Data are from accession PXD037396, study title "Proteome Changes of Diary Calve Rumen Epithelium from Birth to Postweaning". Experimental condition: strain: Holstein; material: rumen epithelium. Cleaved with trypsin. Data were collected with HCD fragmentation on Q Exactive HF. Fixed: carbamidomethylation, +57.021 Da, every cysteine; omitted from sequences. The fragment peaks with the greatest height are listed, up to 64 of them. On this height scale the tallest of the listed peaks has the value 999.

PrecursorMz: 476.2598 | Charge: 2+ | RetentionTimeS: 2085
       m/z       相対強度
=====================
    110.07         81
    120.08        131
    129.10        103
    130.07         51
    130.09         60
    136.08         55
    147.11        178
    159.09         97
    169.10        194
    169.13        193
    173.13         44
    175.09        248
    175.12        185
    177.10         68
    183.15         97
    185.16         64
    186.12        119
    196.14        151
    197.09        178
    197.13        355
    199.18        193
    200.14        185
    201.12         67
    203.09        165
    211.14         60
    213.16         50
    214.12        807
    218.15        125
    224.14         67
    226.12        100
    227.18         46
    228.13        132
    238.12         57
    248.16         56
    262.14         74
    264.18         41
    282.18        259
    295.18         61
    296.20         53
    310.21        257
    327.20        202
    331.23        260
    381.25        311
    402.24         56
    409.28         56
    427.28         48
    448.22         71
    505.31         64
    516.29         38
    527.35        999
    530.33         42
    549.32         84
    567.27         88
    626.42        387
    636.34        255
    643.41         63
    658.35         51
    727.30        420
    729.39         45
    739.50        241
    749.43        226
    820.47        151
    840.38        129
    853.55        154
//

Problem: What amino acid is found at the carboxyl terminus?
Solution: Residue: arginine (R).

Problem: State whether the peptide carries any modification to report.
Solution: No.

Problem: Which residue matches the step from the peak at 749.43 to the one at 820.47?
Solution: For a gap of 71.04, the match is alanine (A), with residue mass 71.04.

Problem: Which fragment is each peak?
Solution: 120.08 immonium F | 175.09 a2 | 175.12 y1 | 203.09 b2 | 402.24 y3 | 549.32 y4 | 636.34 y5 | 749.43 y6 | 820.47 y7

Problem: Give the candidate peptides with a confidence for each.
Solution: MALSFVQR
Match probability: 99%
Alternative assignments: none in contention

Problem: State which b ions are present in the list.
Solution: b2.

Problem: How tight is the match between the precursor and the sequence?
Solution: That is an error of +4.5 ppm, since the calculated m/z is 476.2577.